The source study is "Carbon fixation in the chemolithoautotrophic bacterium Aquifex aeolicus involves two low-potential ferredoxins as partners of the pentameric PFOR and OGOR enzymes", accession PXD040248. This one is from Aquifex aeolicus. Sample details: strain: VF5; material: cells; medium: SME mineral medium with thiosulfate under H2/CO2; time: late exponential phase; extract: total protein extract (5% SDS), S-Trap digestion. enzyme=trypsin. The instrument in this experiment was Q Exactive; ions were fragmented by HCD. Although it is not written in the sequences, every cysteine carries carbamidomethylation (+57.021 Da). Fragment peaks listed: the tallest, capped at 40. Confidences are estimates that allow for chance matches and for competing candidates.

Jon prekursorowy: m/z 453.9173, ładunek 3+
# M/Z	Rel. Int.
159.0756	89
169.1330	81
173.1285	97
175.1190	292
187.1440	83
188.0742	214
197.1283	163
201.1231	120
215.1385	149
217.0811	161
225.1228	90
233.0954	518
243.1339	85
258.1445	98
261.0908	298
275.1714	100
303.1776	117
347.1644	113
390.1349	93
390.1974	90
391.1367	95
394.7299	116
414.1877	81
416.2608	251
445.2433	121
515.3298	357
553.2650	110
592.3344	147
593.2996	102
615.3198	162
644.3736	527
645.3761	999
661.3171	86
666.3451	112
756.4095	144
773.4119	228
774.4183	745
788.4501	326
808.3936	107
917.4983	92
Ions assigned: 592.3344 (y5), 788.4501 (y7 +PV), 394.7299 (y7 2+), 917.4983 (y8 +E), 201.1231 (b2 +IS), 615.3198 (y11-NH3 2+), 173.1285 (a2)
What it could be:
1. ISEIEPVTTDKK (fair, 70%)
Precursor neutral mass: 1358.730 Da